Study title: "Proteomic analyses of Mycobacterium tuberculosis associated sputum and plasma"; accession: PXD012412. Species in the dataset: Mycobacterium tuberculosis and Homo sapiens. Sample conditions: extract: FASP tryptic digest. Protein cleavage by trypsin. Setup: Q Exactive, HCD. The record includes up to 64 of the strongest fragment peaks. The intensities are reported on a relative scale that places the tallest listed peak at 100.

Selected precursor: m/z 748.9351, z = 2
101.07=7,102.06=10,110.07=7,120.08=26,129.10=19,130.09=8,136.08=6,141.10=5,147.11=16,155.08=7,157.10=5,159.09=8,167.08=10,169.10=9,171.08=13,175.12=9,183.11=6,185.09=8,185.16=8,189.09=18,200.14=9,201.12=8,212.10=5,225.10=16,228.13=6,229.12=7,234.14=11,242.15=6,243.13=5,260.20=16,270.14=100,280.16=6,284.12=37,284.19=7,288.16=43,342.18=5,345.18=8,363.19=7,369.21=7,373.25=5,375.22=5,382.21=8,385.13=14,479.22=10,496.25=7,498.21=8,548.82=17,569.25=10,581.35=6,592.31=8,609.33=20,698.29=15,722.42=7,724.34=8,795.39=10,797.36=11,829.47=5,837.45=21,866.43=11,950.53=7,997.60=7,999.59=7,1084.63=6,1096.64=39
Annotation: b3-H2O 270.14; b3 288.16; y10 1096.64; int. PGLNNI 609.33; y1-H2O 129.10; b2 189.09; y10^2 548.82; y2 260.20; y1 147.11; b2-H2O 171.08; y1-NH3 130.09; int. PGLN 382.21; y9 999.59; int. PGLNN 496.25; y7 829.47; y3 375.22; int. LNN 342.18
Best match: TSVIPGLNNIIDIK
Assignment confidence: very strong, 99%
Alternative assignments: nothing close
Modified residues: none
Calculated monoisotopic mass: 1495.8610 Da
Explained intensity: 44%
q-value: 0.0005
Source protein: BPI fold-containing family A member 1 (BPIFA1, Q9NP55)
Position in protein: 96-109
Specificity: one end was not made by the enzyme
Order not shown by the fragments: T1-S2, G6-L7, N8-I11